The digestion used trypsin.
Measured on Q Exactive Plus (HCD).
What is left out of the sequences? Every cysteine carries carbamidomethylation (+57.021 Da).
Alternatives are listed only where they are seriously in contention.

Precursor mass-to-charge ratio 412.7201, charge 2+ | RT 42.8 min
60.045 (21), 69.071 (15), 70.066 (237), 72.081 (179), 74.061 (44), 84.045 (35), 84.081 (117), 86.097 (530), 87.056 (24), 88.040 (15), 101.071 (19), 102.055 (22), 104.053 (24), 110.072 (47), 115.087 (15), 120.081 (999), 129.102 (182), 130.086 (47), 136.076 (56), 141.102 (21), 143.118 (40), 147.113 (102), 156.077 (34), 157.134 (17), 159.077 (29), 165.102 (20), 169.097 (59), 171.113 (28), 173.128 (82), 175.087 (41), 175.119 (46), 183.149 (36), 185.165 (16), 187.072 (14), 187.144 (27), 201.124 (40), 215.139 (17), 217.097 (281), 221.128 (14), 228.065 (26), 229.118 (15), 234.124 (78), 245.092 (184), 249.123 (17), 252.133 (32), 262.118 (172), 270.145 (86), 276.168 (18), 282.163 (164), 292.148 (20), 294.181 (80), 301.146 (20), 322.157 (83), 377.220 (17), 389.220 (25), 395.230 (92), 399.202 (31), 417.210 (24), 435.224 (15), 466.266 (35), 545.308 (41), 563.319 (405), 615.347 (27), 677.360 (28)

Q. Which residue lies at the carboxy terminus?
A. Lysine, written K.

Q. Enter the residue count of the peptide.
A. Residue count: 7.

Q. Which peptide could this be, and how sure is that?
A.
1. FNPATFK - 0.99

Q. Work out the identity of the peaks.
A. {"imm(P)": 70.066, "imm(T)": 74.061, "imm(K-NH3)": 84.081, "imm(N)": 87.056, "imm(F)": 120.081, "y1-H2O": 129.102, "y1-NH3": 130.086, "internal PA-CO": 141.102, "y1": 147.113, "internal PA": 169.097, "internal TF-CO": 221.128, "a2": 234.124, "b2-NH3": 245.092, "internal TF": 249.123, "internal PAT-H2O": 252.133, "b2": 262.118, "internal PAT": 270.145, "y5++": 282.163, "y2": 294.181, "y3-H2O": 377.220, "y3": 395.230, "y4": 466.266, "y5-H2O": 545.308, "y5": 563.319, "y6": 677.360}

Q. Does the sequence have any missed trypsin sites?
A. Zero missed sites.

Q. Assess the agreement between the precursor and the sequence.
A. The calculated m/z comes out at 412.7187, for an error of +3.4 ppm.

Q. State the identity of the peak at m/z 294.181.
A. m/z 294.181, ion y2, the last 2 residues (FK), charge 1+.

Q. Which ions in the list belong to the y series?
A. y1, y2, y3, y4, y5 and y6.